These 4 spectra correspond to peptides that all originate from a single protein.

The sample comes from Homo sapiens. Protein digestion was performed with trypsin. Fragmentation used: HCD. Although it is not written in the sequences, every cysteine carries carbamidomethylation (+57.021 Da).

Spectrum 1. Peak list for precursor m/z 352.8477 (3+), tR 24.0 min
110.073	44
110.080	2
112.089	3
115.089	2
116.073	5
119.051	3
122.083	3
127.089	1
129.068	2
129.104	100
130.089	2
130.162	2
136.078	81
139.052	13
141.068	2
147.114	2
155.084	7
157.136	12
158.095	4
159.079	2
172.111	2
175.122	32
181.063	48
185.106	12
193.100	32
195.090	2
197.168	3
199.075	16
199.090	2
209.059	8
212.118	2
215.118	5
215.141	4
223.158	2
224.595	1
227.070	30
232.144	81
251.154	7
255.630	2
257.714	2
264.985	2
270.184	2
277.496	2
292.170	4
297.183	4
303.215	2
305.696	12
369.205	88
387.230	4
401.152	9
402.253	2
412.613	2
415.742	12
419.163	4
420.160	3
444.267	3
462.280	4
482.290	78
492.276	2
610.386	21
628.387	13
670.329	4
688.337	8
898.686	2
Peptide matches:
#1 [Gln->pyro-Glu]-QDGYKLHGR 99%
Labelled peaks:
mz,ion
110.073,imm H
112.089,imm R-NH3
136.078,imm Y
158.095,y1-NH3
175.122,y1
185.106,y3^2
195.090,int HG
199.075,a2
209.059,b2-H2O
215.118,y2-NH3
223.158,int LH-CO
227.070,b2
232.144,y2
251.154,int LH
277.496,y7^3
292.170,int YK
297.183,y5-NH3^2
305.696,y5^2
369.205,y3
387.230,y6^2
415.742,y7^2
462.280,int GYKL
482.290,y4
610.386,y5
670.329,b6-H2O
688.337,b6

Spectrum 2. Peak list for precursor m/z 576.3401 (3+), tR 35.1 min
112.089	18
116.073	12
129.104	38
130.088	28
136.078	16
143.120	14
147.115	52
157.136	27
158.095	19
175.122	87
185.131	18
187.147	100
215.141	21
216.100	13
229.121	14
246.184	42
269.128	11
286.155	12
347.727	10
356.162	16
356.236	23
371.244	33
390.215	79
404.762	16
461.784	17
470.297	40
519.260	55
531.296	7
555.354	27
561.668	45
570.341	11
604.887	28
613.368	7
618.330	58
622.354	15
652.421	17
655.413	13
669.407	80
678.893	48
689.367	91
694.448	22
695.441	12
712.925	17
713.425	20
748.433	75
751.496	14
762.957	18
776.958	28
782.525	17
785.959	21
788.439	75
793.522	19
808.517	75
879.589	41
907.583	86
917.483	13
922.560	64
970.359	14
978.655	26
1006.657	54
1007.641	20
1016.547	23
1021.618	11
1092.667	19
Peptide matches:
#1 TIRLARVEVAVESQR 99%
Labelled peaks:
mz,ion
112.089,imm R-NH3
157.136,int LA-CO
158.095,y1-NH3
175.122,y1
185.131,int LA
187.147,a2
215.141,b2
216.100,int SQ
229.121,int VE
286.155,y2-NH3
347.727,b6-NH3^2
356.236,b6^2
371.244,b3
390.215,y3
461.784,b8-NH3^2
470.297,b8^2
519.260,y4
555.354,b10^2
570.341,precursor-H2O^3
604.887,b11^2
618.330,y5
622.354,y11^2
669.407,b12^2
678.893,y12^2
689.367,y6
694.448,b6-NH3
712.925,b13^2
713.425,b13^2 13C
748.433,y13-NH3^2
776.958,b14^2
788.439,y7
793.522,b7-NH3
917.483,y8
922.560,b8-NH3
1016.547,y9
1092.667,b10-NH3

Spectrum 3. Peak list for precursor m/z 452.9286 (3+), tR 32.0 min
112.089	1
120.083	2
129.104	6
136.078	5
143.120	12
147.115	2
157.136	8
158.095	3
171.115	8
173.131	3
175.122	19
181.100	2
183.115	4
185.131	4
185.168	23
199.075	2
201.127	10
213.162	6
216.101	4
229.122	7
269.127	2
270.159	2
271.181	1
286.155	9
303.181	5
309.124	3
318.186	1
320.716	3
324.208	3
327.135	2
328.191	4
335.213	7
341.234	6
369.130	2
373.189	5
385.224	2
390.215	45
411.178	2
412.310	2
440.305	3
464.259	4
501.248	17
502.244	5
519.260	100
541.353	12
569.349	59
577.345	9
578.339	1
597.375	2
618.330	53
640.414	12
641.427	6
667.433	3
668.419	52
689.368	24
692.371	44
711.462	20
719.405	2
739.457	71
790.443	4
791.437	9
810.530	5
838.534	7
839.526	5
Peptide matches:
#1 LARVEVAVESQR 99%
Labelled peaks:
mz,ion
112.089,imm R-NH3
143.120,int VA-CO
157.136,a2
158.095,y1-NH3
171.115,int VA
175.122,y1
185.131,b2
201.127,int VE-CO
216.101,int SQ
229.122,int VE
286.155,y2-NH3
303.181,y2
324.208,b3-NH3
328.191,int VEV
341.234,b3
373.189,y3-NH3
385.224,int RVE
390.215,y3
412.310,a4
440.305,b4
501.248,y4-H2O
519.260,y4
541.353,a5
569.349,b5
618.330,y5
668.419,b6
689.368,y6
711.462,a7
739.457,b7
810.530,a8
838.534,b8

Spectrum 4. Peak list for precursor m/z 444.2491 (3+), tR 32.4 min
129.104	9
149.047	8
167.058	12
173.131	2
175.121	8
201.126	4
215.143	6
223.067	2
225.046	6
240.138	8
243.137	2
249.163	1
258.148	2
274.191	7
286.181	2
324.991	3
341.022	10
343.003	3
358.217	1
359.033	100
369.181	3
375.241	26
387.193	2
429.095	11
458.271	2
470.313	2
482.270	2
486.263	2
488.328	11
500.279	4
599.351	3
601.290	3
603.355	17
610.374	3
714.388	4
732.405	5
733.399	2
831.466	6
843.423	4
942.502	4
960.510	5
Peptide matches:
#1 LEKEVQ[Deamidated]DLTVR 99%
Labelled peaks:
mz,ion
175.121,y1
215.143,a2
243.137,b2
274.191,y2
358.217,y3-NH3
369.181,int EKE-H2O
375.241,y3
387.193,int EKE
470.313,y4-H2O
482.270,b4-H2O
486.263,int EKEV
488.328,y4
500.279,b4
599.351,b5
603.355,y5
714.388,y6-H2O
732.405,y6
831.466,y7
843.423,b7
942.502,y8-H2O
960.510,y8

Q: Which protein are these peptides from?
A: GrpE protein homolog 2, mitochondrial (GRPEL2, Q8TAA5).

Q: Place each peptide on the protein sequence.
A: LEKEVQDLTVR (69-79), QDGYKLHGR (200-208), TIRLARVEVAVESQR (209-223), LARVEVAVESQR (212-223).

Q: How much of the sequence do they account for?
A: Coverage 16% (35/225 residues).